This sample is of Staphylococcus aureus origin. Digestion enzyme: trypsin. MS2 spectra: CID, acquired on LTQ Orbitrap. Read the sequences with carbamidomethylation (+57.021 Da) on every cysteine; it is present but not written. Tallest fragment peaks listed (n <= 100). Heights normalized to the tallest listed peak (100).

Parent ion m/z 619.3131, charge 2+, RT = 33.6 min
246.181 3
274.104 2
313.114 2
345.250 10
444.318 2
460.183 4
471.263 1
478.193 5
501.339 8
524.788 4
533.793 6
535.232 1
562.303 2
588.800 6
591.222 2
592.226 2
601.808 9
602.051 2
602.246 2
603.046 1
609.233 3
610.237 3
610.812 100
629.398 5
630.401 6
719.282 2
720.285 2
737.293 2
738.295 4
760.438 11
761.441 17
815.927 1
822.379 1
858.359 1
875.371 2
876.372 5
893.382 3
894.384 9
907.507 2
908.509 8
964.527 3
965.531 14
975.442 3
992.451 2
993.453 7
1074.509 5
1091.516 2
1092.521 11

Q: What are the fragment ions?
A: 246.181 is y2 +VK, 345.250 is y3 +V, 444.318 is y4 +V, 501.339 is y5 +G, 629.398 is y6 +Q, 760.438 is y7 +M, 907.507 is y8 +F, 964.527 is y9 +G, 274.104 is b3 +DGT, 478.193 is b5 +GF, 609.233 is b6 +M, 737.293 is b7 +Q, 893.382 is b9 +GV, 992.451 is b10 +V, 1091.516 is b11 +V, 313.114 is b4-H2O, 460.183 is b5-H2O, 591.222 is b6-H2O, 719.282 is b7-H2O, 875.371 is b9-H2O

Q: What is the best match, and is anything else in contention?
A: DGTGFMQGVVVK (prob. 0.99)

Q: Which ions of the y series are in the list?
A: y2, y3, y4, y5, y6, y7, y8 and y9.

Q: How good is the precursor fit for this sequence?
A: Compared with the calculated m/z (619.3159), the error amounts to -4.5 ppm.

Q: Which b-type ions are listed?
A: b3, b5, b6, b7, b9, b10 and b11.

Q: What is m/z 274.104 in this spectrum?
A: m/z 274.104: b3, the first 3 residues (DGT), charge 1+.